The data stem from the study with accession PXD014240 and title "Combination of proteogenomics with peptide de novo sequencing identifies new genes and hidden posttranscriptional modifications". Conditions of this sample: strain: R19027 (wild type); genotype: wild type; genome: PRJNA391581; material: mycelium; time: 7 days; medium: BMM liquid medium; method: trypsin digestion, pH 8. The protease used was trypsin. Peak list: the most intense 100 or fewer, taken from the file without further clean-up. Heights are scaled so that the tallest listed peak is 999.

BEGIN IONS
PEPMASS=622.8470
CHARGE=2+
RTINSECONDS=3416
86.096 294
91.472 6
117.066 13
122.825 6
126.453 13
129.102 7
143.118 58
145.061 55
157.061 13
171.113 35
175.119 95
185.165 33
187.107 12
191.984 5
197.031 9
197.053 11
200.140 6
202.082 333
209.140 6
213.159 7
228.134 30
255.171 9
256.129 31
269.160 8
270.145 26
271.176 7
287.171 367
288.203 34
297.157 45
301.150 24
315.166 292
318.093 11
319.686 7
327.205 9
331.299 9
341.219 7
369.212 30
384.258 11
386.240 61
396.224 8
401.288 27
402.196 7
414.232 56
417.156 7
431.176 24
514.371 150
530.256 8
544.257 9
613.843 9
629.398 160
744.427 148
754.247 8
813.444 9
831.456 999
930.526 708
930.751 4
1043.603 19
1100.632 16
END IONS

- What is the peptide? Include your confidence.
  #1 SGGLVSDDIILR (confidence 0.99)

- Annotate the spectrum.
  86.096 imm(L/I), 117.066 a(2), 143.118 internal-GL-CO, 145.061 b(2), 171.113 internal-GL, 175.119 y(1), 185.165 internal-LV-CO, 187.107 internal-VS, 202.082 b(3), 213.159 internal-LV, 228.134 internal-GGL, 271.176 y(2)-NH3, 287.171 a(4), 288.203 y(2), 297.157 b(4)-H2O, 315.166 b(4), 318.093 internal-SDD, 327.205 internal-GGLV, 384.258 y(3)-NH3, 386.240 a(5), 396.224 b(5)-H2O, 401.288 y(3), 414.232 b(5), 431.176 internal-SDDI, 514.371 y(4), 613.843 precursor-H2O++, 629.398 y(5), 744.427 y(6), 813.444 y(7)-H2O, 831.456 y(7), 930.526 y(8), 1043.603 y(9), 1100.632 y(10)